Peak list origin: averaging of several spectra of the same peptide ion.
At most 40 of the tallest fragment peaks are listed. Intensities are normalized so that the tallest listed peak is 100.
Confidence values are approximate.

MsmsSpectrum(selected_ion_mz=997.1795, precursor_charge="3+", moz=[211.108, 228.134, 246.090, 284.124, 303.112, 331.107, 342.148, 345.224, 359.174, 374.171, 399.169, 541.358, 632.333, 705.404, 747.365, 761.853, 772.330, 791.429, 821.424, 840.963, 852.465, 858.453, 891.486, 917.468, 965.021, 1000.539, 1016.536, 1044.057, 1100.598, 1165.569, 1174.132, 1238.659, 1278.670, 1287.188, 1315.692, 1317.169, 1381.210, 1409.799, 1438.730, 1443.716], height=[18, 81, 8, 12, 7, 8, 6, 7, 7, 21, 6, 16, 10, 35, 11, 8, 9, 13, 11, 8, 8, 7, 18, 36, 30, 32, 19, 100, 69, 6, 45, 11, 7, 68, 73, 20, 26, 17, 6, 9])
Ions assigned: 541.358: y4; 1409.799: y12; 705.404: y12++; 791.429: y14++ +GD; 840.963: y15++ +V; 891.486: y16++ +T; 965.021: y17++ +F; 1000.539: y18++ +A; 1044.057: y19++ +S; 1100.598: y20++ +L; 1174.132: y21++ +F; 1238.659: y22++ +E; 1287.188: y23++ +P; 1315.692: y24++ +G; 1381.210: y25++ +M; 1438.730: y26++ +N(deam); 852.465: y8-NH3; 1278.670: y23-NH3++; 211.108: b2-H2O; 342.148: b3-H2O; 399.169: b4-H2O; 772.330: b7-H2O; 284.124: internal GPE; 374.171: internal PEF
Candidate: LN(deam)MGPEFLSAFTVGDQLLWGAAEPLRR
P(correct): 0.99
Cleavages seen: 15 of 26
Protein's organism: Escherichia coli
Order taken from the database: G14-D15, Q16-E23, P24-R27

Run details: The sample analysed here came from Escherichia coli. Fragmentation method: HCD.